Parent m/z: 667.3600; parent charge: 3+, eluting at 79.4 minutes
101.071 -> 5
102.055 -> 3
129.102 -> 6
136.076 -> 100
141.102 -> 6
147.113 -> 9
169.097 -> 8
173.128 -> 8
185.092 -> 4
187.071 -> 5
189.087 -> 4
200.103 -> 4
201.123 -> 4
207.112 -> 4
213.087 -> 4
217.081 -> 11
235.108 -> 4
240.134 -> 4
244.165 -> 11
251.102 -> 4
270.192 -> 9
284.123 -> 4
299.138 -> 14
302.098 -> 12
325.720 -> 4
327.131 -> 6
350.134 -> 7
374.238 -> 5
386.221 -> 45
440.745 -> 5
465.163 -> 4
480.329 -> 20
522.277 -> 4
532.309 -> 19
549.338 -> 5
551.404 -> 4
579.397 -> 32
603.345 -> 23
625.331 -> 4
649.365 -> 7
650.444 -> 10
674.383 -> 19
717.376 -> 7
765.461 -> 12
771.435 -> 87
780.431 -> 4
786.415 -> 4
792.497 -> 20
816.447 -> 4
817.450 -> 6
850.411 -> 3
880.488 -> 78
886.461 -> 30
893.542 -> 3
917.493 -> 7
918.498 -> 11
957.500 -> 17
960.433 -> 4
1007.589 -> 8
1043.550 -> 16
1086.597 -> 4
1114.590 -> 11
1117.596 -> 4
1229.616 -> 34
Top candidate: RIPIVADDYADPAAGTGAVK
Reliability: 90%
Mods: none
Elemental formula: C88H142N24O29
Intensity explained: 78%
Backbone bonds with an ion: 14 of 19
Precursor neutral mass: 1999.058 Da
Fragment ions:
m/z 136.076: imm. Y
m/z 771.435: y9+
m/z 880.488: b8+
m/z 386.221: y9++
m/z 1229.616: b11+
m/z 579.397: b5+
m/z 886.461: y10+
m/z 603.345: y7+
m/z 480.329: b4+
m/z 532.309: y6+
m/z 674.383: y8+
m/z 957.500: y11+
m/z 1043.550: b9+
m/z 765.461: b7+
m/z 302.098: ADD internal
m/z 1114.590: b10+
m/z 147.113: y1+
m/z 270.192: b2+
m/z 169.097: PA internal
m/z 350.134: DYA internal
m/z 141.102: PA-CO internal
m/z 129.102: y1-H2O+
m/z 440.745: b8++
m/z 187.071: AD internal
m/z 374.238: y4+
m/z 200.103: AAG internal
m/z 284.123: ADP internal
m/z 325.720: b6++
m/z 185.092: DP-CO internal
m/z 207.112: YA-CO internal
m/z 522.277: b9++
m/z 465.163: ADDY internal
m/z 1086.597: a10+
m/z 235.108: YA internal
m/z 213.087: DP internal
m/z 240.134: PAA internal
m/z 551.404: a5+

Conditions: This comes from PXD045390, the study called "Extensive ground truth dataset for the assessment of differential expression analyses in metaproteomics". Protein digestion was performed with trypsin. Fragmentation: HCD; instrument: Orbitrap Exploris 480.